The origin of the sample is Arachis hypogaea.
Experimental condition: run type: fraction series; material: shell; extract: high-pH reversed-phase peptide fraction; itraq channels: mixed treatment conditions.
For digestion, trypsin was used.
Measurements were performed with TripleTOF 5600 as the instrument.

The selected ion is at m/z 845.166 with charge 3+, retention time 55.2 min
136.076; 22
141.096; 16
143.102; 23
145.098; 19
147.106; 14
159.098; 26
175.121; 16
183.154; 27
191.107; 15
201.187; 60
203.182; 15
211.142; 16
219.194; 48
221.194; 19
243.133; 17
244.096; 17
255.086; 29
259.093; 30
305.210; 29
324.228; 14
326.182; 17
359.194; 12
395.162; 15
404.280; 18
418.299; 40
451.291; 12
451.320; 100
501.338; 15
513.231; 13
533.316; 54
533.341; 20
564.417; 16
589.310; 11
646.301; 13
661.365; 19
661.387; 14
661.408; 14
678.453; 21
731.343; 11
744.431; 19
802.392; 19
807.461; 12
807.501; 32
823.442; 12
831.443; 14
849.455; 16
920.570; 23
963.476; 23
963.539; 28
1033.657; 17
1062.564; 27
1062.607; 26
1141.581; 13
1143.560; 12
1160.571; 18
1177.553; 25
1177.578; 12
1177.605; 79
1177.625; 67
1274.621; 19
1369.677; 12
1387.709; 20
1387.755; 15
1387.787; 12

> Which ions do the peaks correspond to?
y1 451.32 | y3 678.45 | y4 807.50 | y5 920.57 | y6 1033.66 | b1 418.30 | b2 533.32 | b3 661.39 | b5 849.46 | b7 1062.56 | b8 1177.61 | b10 1387.76 | y3-NH3 661.41 | b4-H2O 744.43 | b5-H2O 831.44 | b8-NH3 1160.57 | int. PLI 324.23

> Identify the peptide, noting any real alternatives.
[+304.2054]-LDQTSNVDPLILLENIK[+304.2054] 99%

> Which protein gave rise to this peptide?
4-(cytidine 5'-diphospho)-2-C-methyl-D-erythritol kinase (Ahy_A07g034315, A0A445CBS5), residues 274 to 290.

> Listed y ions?
y1, y3, y4, y5 and y6.

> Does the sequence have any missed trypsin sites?
No missed sites.